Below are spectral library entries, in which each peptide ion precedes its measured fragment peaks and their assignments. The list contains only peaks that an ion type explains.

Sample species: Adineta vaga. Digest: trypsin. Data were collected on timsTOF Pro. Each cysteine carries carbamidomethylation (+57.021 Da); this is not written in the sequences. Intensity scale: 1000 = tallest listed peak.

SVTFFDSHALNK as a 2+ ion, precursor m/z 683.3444
m/z 244.129 y 101 id y(2)-NH3
m/z 261.157 y 115 id y(2)
m/z 411.161 y 195 id internal DSHA
m/z 417.212 y 211 id b(4)-H2O
m/z 445.273 y 166 id y(4)
m/z 487.197 y 86 id internal FDSH
m/z 511.219 y 145 id internal TFFD
m/z 539.770 y 223 id y(9) 2+
m/z 544.272 y 110 id b(10)-H2O 2+
m/z 582.336 y 167 id y(5)
m/z 590.295 y 368 id y(10) 2+
m/z 590.796 y 400 id y(10) 2+ isotope
m/z 669.370 y 393 id y(6)
m/z 674.837 y 127 id prec-NH3 2+
m/z 784.393 y 605 id y(7)
m/z 914.440 y 163 id y(8)-NH3
m/z 931.465 y 1000 id y(8)
m/z 992.452 y 84 id b(9)
m/z 1078.530 y 212 id y(9)
m/z 1079.536 y 232 id y(9) isotope
m/z 1179.582 y 342 id y(10)
Assignment confidence: secure, 99%

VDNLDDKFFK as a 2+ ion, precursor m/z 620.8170
m/z 215.104 y 135 id b(2)
m/z 294.182 y 104 id y(2)
m/z 301.150 y 64 id a(3)
m/z 329.147 y 282 id b(3)
m/z 359.156 y 69 id internal DDK
m/z 441.252 y 202 id y(3)
m/z 456.747 y 136 id y(7) 2+
m/z 472.242 y 68 id internal LDDK
m/z 506.226 y 202 id internal DDKF
m/z 513.764 y 182 id y(8) 2+
m/z 562.768 y 130 id y(9)-NH3 2+
m/z 569.346 y 329 id y(4)
m/z 571.282 y 523 id y(9) 2+
m/z 612.300 y 121 id prec-NH3 2+
m/z 612.806 y 157 id prec-NH3 2+ isotope
m/z 666.360 y 77 id y(5)-H2O
m/z 684.374 y 431 id y(5)
m/z 781.387 y 101 id y(6)-H2O
m/z 782.378 y 64 id b(7)-H2O
m/z 799.401 y 1000 id y(6)
m/z 912.482 y 495 id y(7)
m/z 929.437 y 68 id b(8)-H2O
m/z 947.446 y 87 id b(8)
m/z 1009.502 y 66 id y(8)-NH3
m/z 1026.528 y 429 id y(8)
m/z 1094.520 y 73 id b(9)
m/z 1124.524 y 149 id y(9)-NH3
m/z 1141.551 y 375 id y(9)
Assignment confidence: secure, 99%

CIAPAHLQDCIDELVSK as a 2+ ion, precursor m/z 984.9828
m/z 274.125 y 204 id b(2)
m/z 345.157 y 274 id b(3)
m/z 442.214 y 194 id b(4)
m/z 513.250 y 184 id b(5)
m/z 558.303 y 259 id y(5)-NH3
m/z 575.339 y 168 id y(5)
m/z 662.329 y 281 id internal PAHLQD
m/z 753.827 y 175 id b(13)-NH3 2+
m/z 762.336 y 373 id b(13) 2+
m/z 812.909 y 757 id y(14) 2+
m/z 813.409 y 1000 id y(14) 2+ isotope
m/z 848.423 y 504 id y(15) 2+
m/z 868.407 y 201 id b(15) 2+
m/z 963.492 y 184 id y(8)
m/z 975.977 y 294 id prec-H2O 2+
m/z 976.465 y 700 id prec-NH3 2+
m/z 1006.490 y 258 id b(9)
Assignment confidence: secure, 99%

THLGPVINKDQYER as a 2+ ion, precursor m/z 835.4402
m/z 239.115 y 382 id b(2)
m/z 304.162 y 162 id y(2)
m/z 308.174 y 132 id internal HLG
m/z 409.220 y 368 id b(4)
m/z 595.283 y 597 id y(4)
m/z 659.843 y 404 id y(11) 2+
m/z 660.347 y 434 id y(11) 2+ isotope
m/z 716.384 y 1000 id y(12) 2+
m/z 718.426 y 426 id b(7)
m/z 826.437 y 140 id prec-H2O 2+
m/z 826.936 y 259 id prec-H2O 2+ isotope
m/z 1261.654 y 585 id y(10)
m/z 1318.677 y 434 id y(11)
m/z 1431.762 y 206 id y(12)
Assignment confidence: secure, 99%